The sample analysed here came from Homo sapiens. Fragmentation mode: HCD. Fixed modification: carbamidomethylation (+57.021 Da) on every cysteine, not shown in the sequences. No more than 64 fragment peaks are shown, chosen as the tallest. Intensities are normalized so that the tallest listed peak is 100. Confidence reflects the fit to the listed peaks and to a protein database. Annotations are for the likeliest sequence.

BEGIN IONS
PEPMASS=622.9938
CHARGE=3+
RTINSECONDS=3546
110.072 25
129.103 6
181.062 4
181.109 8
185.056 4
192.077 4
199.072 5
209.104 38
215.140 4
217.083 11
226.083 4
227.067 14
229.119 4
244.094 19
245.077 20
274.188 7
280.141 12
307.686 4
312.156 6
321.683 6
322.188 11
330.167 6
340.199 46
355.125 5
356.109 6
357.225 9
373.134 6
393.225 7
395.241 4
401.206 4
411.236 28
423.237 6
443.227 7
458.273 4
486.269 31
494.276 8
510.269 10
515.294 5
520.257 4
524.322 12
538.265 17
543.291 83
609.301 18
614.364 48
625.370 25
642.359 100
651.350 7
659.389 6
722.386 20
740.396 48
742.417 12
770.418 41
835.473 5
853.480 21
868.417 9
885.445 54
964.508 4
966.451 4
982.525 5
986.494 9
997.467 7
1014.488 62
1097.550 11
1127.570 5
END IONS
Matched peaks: 340.199 is y3, 411.236 is y4, 524.322 is y5, 625.370 is y6, 740.396 is y7, 853.480 is y8, 982.525 is y9, 1097.550 is y10, 357.225 is b3, 486.269 is b4, 543.291 is b5, 642.359 is b6, 321.683 is b6^2, 770.418 is b7, 885.445 is b8, 443.227 is b8^2, 1014.488 is b9, 1127.570 is b10, 322.188 is y3-18, 393.225 is y4-18, 722.386 is y7-18, 835.473 is y8-18, 964.508 is y9-18, 997.467 is b9-17, 458.273 is a4, 515.294 is a5, 614.364 is a6, 986.494 is a9, 181.109 is int AH-28, 199.072 is int DT-18, 209.104 is int AH, 215.140 is int TL, 217.083 is int DT, 227.067 is int DE-18, 229.119 is int LD, 244.094 is int QD, 245.077 is int DE, 280.141 is int AHA, 312.156 is int SLE-18, 330.167 is int SLE, 355.125 is int QDE-18, 373.134 is int QDE, 401.206 is int DTLA, 423.237 is int TLAH, 110.072 is imm H
Putative peptide: RSLEGVQDELDTLAHAL [0.99]
Mods: none
Elemental formula: C79H131N23O29
Calculated monoisotopic mass: 1865.9483 Da
Precursor error: +6.0 ppm
Share of listed intensity explained: 87%
Bonds covered: 12 of 16
From protein: Tyrosine 3-monooxygenase (TH, P07101)
Residues: 508-524
Protein's organism: Homo sapiens
Precursor neutral mass: 1865.960 Da
Residues the ladder does not order: R1-L3, H15-L17